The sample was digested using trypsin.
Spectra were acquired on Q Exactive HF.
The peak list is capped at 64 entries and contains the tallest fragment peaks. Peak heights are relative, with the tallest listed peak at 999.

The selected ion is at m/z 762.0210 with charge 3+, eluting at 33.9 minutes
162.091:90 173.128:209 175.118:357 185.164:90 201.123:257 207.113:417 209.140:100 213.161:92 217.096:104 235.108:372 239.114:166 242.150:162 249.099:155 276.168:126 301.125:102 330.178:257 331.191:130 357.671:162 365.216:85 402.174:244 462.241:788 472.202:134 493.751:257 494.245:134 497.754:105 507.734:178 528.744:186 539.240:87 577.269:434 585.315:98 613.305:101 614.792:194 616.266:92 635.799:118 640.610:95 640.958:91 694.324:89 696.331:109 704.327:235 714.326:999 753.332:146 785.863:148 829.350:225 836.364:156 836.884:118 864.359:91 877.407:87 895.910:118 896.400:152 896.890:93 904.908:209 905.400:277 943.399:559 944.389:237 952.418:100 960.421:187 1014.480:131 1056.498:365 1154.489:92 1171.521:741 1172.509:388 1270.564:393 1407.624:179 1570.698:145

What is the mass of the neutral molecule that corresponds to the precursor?
It is 2283.041 Da, since (m/z − 1.00728) × 3 gives that value.

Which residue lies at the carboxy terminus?
R, that is, arginine.

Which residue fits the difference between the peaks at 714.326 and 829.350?
The step is 115.024; aspartate (D) has residue mass 115.027 and matches it.

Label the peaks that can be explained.
175.12 [y1], 276.17 [y2], 462.24 [y3], 577.27 [y4], 714.33 [y5], 357.67 [y5++], 829.35 [y6], 943.40 [y7], 472.20 [y7++], 1056.50 [y8], 528.74 [y8++], 1171.52 [y9], 1270.56 [y10], 635.80 [y10++], 1407.62 [y11], 704.33 [y11++], 836.36 [y13++], 904.91 [y14++], 235.11 [b2], 613.31 [b5], 877.41 [b7], 1014.48 [b8], 507.73 [b8++], 614.79 [b10++], 1570.70 [b13], 785.86 [b13++], 696.33 [y5-H2O], 1154.49 [y9-NH3], 895.91 [y14-H2O++], 896.40 [y14-NH3++], 960.42 [y15-NH3++], 217.10 [b2-H2O], 330.18 [b3-H2O], 207.11 [a2], 585.32 [a5], 173.13 [internal SI-CO], 201.12 [internal SI], 239.11 [internal HT], 242.15 [internal IQ], 402.17 [internal HTY]

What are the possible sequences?
#1 FSIQHTYHVDINDHDWTR (confident)

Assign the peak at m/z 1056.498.
The annotation at m/z 1056.498 is y8, which stands for the last 8 residues (INDHDWTR), charge 1+.

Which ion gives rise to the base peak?
That's y5 at m/z 714.326, in other words the last 5 residues (HDWTR), charge 1+.